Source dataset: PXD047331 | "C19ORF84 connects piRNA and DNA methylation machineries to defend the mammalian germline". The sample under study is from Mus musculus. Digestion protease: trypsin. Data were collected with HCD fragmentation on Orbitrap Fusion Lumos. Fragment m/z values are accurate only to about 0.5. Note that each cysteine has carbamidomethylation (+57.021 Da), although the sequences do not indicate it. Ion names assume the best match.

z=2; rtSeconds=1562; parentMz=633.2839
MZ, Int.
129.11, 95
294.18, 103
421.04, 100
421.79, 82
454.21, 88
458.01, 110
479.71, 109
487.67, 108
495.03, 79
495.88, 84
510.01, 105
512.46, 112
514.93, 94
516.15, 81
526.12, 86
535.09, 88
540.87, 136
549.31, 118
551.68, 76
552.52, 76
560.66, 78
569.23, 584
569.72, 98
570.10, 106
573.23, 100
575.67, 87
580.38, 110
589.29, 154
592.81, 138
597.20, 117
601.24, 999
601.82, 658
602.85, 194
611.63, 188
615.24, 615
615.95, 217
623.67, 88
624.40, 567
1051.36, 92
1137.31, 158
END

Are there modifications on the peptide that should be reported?
Yes, the peptide has oxidation on M9.

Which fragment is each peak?
569.23: y9(2+), 624.40: precursor-18(2+), 1137.31: y9, 294.18: y2, 573.23: y4-18, 129.11: y1-18, 454.21: y3

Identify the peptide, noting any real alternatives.
KSTQETHCM(+15.99)K - 0.95